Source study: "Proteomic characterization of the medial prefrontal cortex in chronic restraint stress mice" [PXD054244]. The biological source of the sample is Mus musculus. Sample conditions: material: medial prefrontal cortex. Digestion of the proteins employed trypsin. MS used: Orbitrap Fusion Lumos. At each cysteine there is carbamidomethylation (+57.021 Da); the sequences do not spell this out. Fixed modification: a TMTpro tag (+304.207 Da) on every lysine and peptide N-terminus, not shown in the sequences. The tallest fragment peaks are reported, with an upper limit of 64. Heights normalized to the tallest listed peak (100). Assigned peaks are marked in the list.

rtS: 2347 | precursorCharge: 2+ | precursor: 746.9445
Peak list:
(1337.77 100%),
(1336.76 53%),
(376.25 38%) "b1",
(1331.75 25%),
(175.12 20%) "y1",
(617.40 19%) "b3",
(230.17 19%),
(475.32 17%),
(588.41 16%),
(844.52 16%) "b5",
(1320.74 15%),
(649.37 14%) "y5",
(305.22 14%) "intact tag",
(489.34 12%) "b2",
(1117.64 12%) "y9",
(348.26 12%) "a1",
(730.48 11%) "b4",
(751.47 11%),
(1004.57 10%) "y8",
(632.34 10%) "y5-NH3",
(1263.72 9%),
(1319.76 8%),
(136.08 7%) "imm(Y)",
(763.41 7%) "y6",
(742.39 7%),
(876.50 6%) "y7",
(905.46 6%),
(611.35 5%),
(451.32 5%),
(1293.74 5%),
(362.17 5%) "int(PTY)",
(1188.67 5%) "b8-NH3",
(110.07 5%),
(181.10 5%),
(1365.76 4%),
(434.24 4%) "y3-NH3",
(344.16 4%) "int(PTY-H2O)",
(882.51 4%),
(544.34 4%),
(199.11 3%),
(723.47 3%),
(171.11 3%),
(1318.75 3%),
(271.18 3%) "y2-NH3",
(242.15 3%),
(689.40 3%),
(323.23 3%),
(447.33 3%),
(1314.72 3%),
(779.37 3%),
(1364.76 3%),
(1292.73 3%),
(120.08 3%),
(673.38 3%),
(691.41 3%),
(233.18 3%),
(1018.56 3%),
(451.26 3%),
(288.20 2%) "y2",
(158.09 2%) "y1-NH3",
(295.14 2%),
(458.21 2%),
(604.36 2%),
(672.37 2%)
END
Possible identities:
* AIQLNPTYIR (99%)
Mods: only the fixed ones
Molecular formula: C62[13C]7H114N16[15N]2O18
Theoretical neutral mass: 1491.8734 Da
Precursor mass error: +0.7 ppm
Species: Mus musculus
Neutral mass: 1491.874 Da
Stretches of unproven order: P6-Y8
Looks chimeric with: AVLYMCK, charge 2, m/z 746.93; its peaks: y1 451.32; b2 475.32; b3 588.41; y2 611.35; y3 742.39; b4 751.47; b5 882.51; y4 905.46